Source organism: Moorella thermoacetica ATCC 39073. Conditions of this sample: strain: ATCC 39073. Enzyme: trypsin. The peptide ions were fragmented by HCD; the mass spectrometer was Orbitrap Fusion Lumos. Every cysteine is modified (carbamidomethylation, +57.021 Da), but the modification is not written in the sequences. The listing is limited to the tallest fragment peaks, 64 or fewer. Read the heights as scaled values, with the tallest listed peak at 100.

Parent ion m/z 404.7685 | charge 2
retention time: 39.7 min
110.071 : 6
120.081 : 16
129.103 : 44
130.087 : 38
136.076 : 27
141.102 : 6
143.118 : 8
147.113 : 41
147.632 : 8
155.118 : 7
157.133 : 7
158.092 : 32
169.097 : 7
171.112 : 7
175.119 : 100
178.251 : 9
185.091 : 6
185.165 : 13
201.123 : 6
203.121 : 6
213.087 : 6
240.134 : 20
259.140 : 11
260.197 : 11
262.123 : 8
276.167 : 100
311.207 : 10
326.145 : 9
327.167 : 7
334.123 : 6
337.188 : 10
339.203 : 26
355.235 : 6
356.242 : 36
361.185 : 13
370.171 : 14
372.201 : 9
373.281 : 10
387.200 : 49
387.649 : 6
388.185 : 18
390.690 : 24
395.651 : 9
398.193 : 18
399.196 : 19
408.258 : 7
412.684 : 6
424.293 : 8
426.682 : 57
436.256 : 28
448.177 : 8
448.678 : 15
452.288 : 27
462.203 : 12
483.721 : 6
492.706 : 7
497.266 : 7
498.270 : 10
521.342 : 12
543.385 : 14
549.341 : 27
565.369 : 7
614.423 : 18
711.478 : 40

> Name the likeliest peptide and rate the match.
PPAAVLLK
Confidence: 99%

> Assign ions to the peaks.
129.103 = y1-18; 130.087 = y1-17; 147.113 = y1; 240.134 = int PAA; 260.197 = y2; 337.188 = b4; 339.203 = int PAAV; 355.235 = int AAVL; 356.242 = y7^2; 373.281 = y3; 408.258 = a5; 436.256 = b5; 452.288 = int PAAVL; 521.342 = a6; 543.385 = y5; 549.341 = b6; 565.369 = int PAAVLL; 614.423 = y6; 711.478 = y7

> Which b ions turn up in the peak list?
b4, b5 and b6.

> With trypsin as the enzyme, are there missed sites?
None were missed.

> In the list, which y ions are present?
y1, y2, y3, y5, y6 and y7.